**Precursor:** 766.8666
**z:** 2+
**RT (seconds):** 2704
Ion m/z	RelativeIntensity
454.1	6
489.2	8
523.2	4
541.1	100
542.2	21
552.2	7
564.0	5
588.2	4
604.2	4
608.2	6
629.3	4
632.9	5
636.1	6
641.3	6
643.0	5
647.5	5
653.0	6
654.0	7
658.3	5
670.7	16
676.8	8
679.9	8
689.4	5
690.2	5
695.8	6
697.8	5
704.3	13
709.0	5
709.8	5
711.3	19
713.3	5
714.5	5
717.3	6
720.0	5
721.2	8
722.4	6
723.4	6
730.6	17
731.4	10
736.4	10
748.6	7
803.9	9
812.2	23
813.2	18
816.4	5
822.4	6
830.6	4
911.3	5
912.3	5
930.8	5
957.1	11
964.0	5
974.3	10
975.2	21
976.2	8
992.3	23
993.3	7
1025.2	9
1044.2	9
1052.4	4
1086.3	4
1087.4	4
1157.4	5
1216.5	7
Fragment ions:
y5-H2O 523.2
y5 541.1
y5 M+1 542.2
y7 711.3
b7 721.2
y8 812.2
y9 911.3
b10-H2O 974.3
b10 992.3
b10 M+1 993.3
Candidates: {"FSDTGNVTGLPGPDR": "99%"}
Elemental formula: C65H101N19O24
Theoretical neutral mass: 1531.7267 Da
Mass error: -5.2 ppm
Matched intensity: 37%
Bonds covered: 4 of 14
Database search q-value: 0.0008
Observed mass: 1531.719 Da

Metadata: Sample organism: Pseudomonas putida KT2440. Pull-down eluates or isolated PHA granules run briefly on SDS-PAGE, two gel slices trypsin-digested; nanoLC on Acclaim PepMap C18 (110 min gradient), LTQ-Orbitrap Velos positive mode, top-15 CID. Recorded for this sample: strain: KT2440; material: PHA granules; medium: M63 nitrogen-limited minimal medium with 15 mM sodium octanoate; time: 24 hours; extract: glycerol gradient granule isolation. Proteins were subjected to digestion with trypsin. The instrument in this experiment was LTQ Orbitrap Velos; ions were fragmented by CID. Fragment m/z values are accurate only to about 0.5.